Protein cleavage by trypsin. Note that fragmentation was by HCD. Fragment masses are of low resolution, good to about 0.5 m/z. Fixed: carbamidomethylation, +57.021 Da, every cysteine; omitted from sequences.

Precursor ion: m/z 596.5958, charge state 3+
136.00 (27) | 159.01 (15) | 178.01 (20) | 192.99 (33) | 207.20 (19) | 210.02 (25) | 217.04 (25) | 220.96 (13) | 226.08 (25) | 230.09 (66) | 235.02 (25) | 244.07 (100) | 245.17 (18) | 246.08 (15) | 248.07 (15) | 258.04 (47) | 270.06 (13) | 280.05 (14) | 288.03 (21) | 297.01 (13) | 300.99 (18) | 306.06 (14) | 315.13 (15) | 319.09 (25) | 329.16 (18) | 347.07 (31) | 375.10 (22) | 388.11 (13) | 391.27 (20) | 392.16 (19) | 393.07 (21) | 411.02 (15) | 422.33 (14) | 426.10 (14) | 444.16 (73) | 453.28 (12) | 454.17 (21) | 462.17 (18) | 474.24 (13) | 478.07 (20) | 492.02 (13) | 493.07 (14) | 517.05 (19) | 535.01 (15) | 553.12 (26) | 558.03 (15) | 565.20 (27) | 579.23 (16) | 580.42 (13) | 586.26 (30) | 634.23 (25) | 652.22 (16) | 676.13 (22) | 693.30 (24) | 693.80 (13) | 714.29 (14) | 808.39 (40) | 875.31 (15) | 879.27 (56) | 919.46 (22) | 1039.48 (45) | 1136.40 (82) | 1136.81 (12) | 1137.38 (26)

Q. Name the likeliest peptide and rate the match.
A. FSASCVPCADQSSFPK
Confidence: 0.99

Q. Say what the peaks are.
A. y2 = 244.07, y10 = 1136.40, y8 = 879.27, y9 = 1039.48, y7 = 808.39, y6^2+ = 347.07, y5 = 565.20, b5 = 553.12, y2-18 = 226.08, b2-18 = 217.04, b2 = 235.02, b6-18 = 634.23, y6 = 693.30, b4-18 or b7^2+ = 375.10, b3-18 = 288.03, b4 = 393.07, y4 = 478.07, y3 = 391.27, b6 = 652.22, b3 = 306.06

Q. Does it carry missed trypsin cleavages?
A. Count: 0.